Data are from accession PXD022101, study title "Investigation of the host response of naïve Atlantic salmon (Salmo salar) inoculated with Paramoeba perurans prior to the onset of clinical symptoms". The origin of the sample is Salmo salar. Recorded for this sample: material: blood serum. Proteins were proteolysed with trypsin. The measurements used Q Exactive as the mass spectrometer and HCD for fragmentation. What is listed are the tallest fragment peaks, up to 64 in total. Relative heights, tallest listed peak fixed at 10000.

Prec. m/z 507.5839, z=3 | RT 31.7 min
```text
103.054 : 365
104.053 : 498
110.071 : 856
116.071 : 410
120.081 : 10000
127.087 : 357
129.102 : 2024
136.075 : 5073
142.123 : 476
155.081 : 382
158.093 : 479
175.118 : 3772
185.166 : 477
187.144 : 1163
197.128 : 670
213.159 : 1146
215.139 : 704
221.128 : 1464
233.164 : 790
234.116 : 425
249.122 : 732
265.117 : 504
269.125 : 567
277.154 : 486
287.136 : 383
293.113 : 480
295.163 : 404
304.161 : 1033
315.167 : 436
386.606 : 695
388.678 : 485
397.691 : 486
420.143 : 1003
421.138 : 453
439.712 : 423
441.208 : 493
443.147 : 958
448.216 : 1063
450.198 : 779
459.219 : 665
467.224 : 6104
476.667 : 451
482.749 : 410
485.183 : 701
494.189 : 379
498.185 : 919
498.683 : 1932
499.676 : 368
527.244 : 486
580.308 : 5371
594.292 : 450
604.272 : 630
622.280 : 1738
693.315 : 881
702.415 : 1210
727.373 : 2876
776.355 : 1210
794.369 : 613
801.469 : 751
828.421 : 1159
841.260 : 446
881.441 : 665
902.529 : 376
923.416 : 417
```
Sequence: KADGSYATFLYER [very high, 99%]
Elemental formula: C69H101N17O22 | Monoisotopic mass: 1519.7307 Da | Matched intensity: 67% | Cleavages seen: 9 of 12 | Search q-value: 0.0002 | From protein: LOW QUALITY PROTEIN: complement C3 (LOC106586139, A0A1S3PMF1) | Location: 1047-1059 | Residues the ladder does not order: K1-D3, G4-S5
Matched peaks:
```text
103.054 : 365 = ?
104.053 : 498 = ?
110.071 : 856 = ?
116.071 : 410 = ?
120.081 : 10000 = Imm-F
127.087 : 357 = ?
129.102 : 2024 = ?
136.075 : 5073 = Imm-Y
142.123 : 476 = ?
155.081 : 382 = ?
158.093 : 479 = y1-NH3
175.118 : 3772 = y1
185.166 : 477 = ?
187.144 : 1163 = ?
197.128 : 670 = ?
213.159 : 1146 = ?
215.139 : 704 = ?
221.128 : 1464 = int(TF-CO)
233.164 : 790 = ?
234.116 : 425 = y3++
249.122 : 732 = int(TF)
265.117 : 504 = int(YE-CO)
269.125 : 567 = ?
277.154 : 486 = int(LY)
287.136 : 383 = y2-NH3
293.113 : 480 = int(YE)
295.163 : 404 = ?
304.161 : 1033 = y2
315.167 : 436 = b3
386.606 : 695 = ?
388.678 : 485 = b8-H2O++
397.691 : 486 = b8++
420.143 : 1003 = ?
421.138 : 453 = ?
439.712 : 423 = ?
441.208 : 493 = b5-H2O
443.147 : 958 = ?
448.216 : 1063 = ?
450.198 : 779 = y3-NH3
459.219 : 665 = b5
467.224 : 6104 = y3
476.667 : 451 = ?
482.749 : 410 = ?
485.183 : 701 = ?
494.189 : 379 = ?
498.185 : 919 = ?
498.683 : 1932 = ?
499.676 : 368 = ?
527.244 : 486 = ?
580.308 : 5371 = y4
594.292 : 450 = a6
604.272 : 630 = b6-H2O
622.280 : 1738 = b6
693.315 : 881 = b7
702.415 : 1210 = ?
727.373 : 2876 = y5
776.355 : 1210 = b8-H2O
794.369 : 613 = b8
801.469 : 751 = ?
828.421 : 1159 = y6
841.260 : 446 = ?
881.441 : 665 = y7-H2O
902.529 : 376 = ?
923.416 : 417 = b9-H2O
```